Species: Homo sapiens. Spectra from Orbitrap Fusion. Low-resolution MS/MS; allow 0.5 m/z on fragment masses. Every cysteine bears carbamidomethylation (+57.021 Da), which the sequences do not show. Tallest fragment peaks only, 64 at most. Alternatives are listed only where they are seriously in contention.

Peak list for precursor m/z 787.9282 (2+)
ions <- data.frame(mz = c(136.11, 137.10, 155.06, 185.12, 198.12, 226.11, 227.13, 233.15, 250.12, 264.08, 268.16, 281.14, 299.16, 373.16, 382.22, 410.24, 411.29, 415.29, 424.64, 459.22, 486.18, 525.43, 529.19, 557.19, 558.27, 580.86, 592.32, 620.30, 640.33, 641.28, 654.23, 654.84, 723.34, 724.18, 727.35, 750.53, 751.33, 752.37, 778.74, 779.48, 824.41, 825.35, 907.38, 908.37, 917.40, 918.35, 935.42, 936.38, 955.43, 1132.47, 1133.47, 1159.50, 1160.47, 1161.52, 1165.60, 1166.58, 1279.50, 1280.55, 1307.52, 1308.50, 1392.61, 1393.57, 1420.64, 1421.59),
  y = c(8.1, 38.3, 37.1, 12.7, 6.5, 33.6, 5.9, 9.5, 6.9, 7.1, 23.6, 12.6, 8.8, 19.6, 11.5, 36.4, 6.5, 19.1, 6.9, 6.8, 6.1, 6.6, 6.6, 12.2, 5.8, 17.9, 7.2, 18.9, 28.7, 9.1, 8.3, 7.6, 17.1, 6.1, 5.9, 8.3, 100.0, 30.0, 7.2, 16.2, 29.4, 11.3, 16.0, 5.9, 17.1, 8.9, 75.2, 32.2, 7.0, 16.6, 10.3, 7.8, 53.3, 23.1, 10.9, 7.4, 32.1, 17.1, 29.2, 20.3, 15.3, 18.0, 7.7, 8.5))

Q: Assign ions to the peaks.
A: 155.06 = y1; 268.16 = y2; 415.29 = y3; 640.33 = y5; 727.35 = y6; 824.41 = y7; 955.43 = y8; 1165.60 = y10; 281.14 = b2; 410.24 = b3; 620.30 = b5; 751.33 = b6; 424.64 = b7^2+; 935.42 = b8; 1160.47 = b10; 580.86 = b10^2+; 1307.52 = b11; 1420.64 = b12; 137.10 = y1-H2O; 250.12 = y2-H2O; 525.43 = y4-H2O; 264.08 = b2-NH3; 917.40 = b8-H2O; 382.22 = a3; 592.32 = a5; 723.34 = a6; 907.38 = a8; 778.74 = parent-H2O^2+; 411.29 = b3 M+1; 641.28 = y5 M+1; 752.37 = b6 M+1; 825.35 = y7 M+1; 936.38 = b8 M+1; 1161.52 = b10 M+1; 1166.58 = y10 M+1; 1308.50 = b11 M+1; 1421.59 = b12 M+1

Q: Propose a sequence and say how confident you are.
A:
1. NR[Label:13C(6)15N(4)]EPLMPSPQFIK[Label:13C(6)15N(2)] (0.99)

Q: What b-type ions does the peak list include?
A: b2, b3, b5, b6, b7, b8, b10, b11 and b12.

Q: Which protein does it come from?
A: Mitochondrial import receptor subunit TOM70 (TOMM70, O94826), residues 246 to 258.

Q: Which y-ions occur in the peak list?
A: y1, y2, y3, y5, y6, y7, y8 and y10.